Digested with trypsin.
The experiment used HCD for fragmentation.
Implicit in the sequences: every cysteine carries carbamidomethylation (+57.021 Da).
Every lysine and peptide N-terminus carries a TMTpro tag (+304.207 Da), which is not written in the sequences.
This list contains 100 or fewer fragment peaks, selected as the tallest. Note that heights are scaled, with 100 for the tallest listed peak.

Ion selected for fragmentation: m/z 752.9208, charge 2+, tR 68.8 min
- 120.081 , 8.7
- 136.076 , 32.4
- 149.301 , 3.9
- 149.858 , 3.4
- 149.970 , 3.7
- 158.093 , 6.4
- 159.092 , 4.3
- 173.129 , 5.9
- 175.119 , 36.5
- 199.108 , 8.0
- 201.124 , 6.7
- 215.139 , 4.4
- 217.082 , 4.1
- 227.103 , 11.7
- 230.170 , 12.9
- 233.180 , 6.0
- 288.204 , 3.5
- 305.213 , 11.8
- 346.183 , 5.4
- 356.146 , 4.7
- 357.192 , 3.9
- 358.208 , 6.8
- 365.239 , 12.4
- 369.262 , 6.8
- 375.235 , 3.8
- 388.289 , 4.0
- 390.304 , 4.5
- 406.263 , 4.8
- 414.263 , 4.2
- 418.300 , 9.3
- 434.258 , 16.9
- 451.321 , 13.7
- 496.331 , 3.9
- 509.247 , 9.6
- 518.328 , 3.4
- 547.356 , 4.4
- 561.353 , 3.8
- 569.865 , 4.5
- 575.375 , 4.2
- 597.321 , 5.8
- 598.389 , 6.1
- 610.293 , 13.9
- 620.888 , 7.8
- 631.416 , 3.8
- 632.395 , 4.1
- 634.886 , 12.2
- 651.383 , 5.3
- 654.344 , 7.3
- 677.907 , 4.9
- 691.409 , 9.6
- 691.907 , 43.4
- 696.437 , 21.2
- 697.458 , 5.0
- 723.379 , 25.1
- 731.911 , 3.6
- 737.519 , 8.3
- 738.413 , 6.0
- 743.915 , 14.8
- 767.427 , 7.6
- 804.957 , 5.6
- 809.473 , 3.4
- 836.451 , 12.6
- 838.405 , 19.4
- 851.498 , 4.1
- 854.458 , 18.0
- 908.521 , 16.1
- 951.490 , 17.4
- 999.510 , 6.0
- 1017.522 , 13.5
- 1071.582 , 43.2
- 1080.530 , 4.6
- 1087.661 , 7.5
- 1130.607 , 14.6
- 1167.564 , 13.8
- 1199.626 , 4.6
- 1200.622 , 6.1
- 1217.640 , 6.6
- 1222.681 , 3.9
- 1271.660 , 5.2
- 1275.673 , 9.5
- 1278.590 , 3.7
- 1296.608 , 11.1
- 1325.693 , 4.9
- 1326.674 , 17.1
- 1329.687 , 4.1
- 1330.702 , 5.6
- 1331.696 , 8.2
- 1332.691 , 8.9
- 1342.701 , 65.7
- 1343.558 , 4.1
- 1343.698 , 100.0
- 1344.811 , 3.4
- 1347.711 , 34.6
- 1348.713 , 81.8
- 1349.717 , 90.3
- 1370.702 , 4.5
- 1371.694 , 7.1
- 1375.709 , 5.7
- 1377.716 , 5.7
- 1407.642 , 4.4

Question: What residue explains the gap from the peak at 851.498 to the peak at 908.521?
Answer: With a residue mass of 57.021, glycine (G) matches the gap of 57.023.

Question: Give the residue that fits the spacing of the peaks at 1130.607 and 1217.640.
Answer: Between the peaks lies a gap of 87.033, matching serine (S), for which the residue mass is 87.032.

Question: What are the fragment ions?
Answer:
y1: 175.119
y2: 288.204
y3: 375.235
y5: 651.383
y6: 738.413
y7: 851.498
y8: 908.521
y9: 1071.582
b1: 434.258
b2: 597.321
b3: 654.344
b4: 767.427
b5: 854.458
b6: 1017.522
b7: 1130.607
b8: 1217.640
y1-NH3: 158.093
y3-NH3: 358.208
b5-H2O: 836.451
b6-H2O: 999.510
b8-H2O: 1199.626
a1: 406.263
precursor-H2O^2: 743.915
Y immonium: 136.076
cleaved tag: 305.213
b8-H2O isotope: 1200.622

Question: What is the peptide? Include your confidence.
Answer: EYGLSYLSLR
Assignment confidence: near certain
Competing matches: n/a

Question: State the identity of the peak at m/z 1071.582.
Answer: The peak at m/z 1071.582 belongs to y9, i.e. the last 9 residues (YGLSYLSLR), charge 1+.

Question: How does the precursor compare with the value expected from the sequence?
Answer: A theoretical m/z of 752.9202 puts the error at +0.8 ppm.